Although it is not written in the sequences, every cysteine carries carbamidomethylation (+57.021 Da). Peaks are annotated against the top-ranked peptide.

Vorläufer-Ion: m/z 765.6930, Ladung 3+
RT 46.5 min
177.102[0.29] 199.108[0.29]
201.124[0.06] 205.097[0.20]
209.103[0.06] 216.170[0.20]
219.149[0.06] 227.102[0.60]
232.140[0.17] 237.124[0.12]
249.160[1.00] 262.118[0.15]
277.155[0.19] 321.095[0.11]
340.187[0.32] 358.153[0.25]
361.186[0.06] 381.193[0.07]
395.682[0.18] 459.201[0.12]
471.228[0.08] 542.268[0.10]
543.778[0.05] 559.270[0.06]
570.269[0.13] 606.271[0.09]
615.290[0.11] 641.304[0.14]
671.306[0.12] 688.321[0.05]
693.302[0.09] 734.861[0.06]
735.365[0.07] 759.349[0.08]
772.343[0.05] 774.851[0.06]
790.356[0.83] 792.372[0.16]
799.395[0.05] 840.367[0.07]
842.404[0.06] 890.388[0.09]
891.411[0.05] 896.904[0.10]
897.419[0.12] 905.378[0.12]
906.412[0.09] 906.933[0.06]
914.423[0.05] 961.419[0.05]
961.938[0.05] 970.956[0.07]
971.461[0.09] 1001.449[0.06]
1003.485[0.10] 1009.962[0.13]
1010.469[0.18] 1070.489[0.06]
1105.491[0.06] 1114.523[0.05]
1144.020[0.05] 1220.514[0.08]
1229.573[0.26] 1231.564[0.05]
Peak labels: y3 at 358.153; y4 at 459.201; y5 at 606.271; y6 at 693.302; y7 at 790.356; y7++ at 395.682; y8 at 905.378; y10 at 1105.491; y11 at 1220.514; y14++ at 774.851; y15++ at 840.367; y16++ at 896.904; y17++ at 961.419; y18++ at 1009.962; b2 at 277.155; y7-H2O at 772.343; y18-NH3++ at 1001.449; a2 at 249.160; internal LPE at 340.187; internal PELM at 471.228; internal PSFTH at 570.269; internal PSFTHA at 641.304; internal PELMAE at 671.306; y18++ isotope at 1010.469
Top hit: YLPELMAEKDSLDPSFTHAM [very strong]
Mods: none | Theoretical neutral mass: 2294.0599 Da | Mass error: -1.2 ppm | Bonds covered: 13 of 19 | Protein's organism: Homo sapiens | Neutral mass: 2294.057 Da | Peptide ends: one end was not made by the enzyme

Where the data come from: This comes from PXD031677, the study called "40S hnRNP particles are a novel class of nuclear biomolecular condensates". The biological material was derived from Homo sapiens. Peptides were generated by digestion with trypsin.